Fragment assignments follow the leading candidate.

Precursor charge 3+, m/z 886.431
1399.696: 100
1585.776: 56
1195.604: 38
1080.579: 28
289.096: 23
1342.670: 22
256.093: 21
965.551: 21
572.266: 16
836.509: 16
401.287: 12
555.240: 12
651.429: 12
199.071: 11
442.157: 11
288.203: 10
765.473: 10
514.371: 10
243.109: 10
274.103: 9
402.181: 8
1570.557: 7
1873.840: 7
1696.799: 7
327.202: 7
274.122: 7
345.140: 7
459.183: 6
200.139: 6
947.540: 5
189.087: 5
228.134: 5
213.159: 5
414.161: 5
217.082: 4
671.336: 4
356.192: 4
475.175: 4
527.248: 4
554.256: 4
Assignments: y_2 (288.203); y_3 (401.287); y_4 (514.371); y_5 (651.429); y_6 (765.473); y_7 (836.509); y_8 (965.551); y_9 (1080.579); y_10 (1195.604); y_11 (1342.670); y_12 (1399.696); y_13 (1585.776); b_2 (217.082); b_3 (274.103); b_4 (345.140); b_5 (459.183); b_6 (572.266); b_7 (671.336); y_8-H2O (947.540); y_14-NH3 (1696.799); b_2-H2O (199.071); b_3-H2O (256.093); b_5-NH3 (442.157); b_6-H2O (554.256); b_6-NH3 (555.240); a_2 (189.087); NL-CO internal (200.139); LV internal (213.159); NL internal (228.134); GAN internal (243.109); IC[Carbamidomethyl] internal (274.122); C[Carbamidomethyl]Q internal (289.096); NLV internal (327.202); GANL internal (356.192); IC[Carbamidomethyl]Q internal (402.181); C[Carbamidomethyl]QW internal (475.175)
Candidates:
1) DTGANLVIC[Carbamidomethyl]QWGFDDEANHLLLR (firm)
Modified residues: carbamidomethylation on C9 | Chemical formula: C116H177N33O37S | Calculated monoisotopic mass: 2656.2704 Da | Cleavages seen: 18 of 22 | Species: Schistosoma mansoni | Order taken from the database: D1-T2, I8-Q10, L22-R23

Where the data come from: Organism of origin: Schistosoma mansoni. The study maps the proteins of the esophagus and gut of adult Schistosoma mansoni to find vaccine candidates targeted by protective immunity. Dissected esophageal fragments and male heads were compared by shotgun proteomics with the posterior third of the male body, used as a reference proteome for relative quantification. Enzyme: trypsin.